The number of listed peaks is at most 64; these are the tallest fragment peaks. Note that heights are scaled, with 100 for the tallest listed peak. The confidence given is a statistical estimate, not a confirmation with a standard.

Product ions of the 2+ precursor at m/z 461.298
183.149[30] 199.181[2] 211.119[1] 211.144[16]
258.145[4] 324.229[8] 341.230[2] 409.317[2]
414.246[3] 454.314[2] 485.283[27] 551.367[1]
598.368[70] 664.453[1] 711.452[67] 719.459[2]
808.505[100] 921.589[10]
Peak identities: a2 (183.149), b2 (211.144), y3 (258.145), b3 (324.229), internal LAR (341.230), y4 (414.246), internal LLAR (454.314), y5 (485.283), internal PLLAR (551.367), y6 (598.368), b6 (664.453), y7 (711.452), y8 (808.505), precursor (921.589)
First choice: LPLLARPAA
Reliability: 0.99
Calculated monoisotopic mass: 920.5807 Da
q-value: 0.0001
Organism: Homo sapiens
Precursor neutral mass: 920.581 Da
Residues whose order the peaks leave open: P7-A9

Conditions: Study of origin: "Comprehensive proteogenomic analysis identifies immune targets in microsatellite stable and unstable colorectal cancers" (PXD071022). Species sampled: Homo sapiens. Conditions of this sample: material: primary tumor tissue (colon); clinical group: colorectal adenocarcinoma; extract: HLA class I peptides (W6/32 immunoprecipitation). No enzymatic digestion preceded the measurement of these peptides. The data come from Orbitrap Ascend.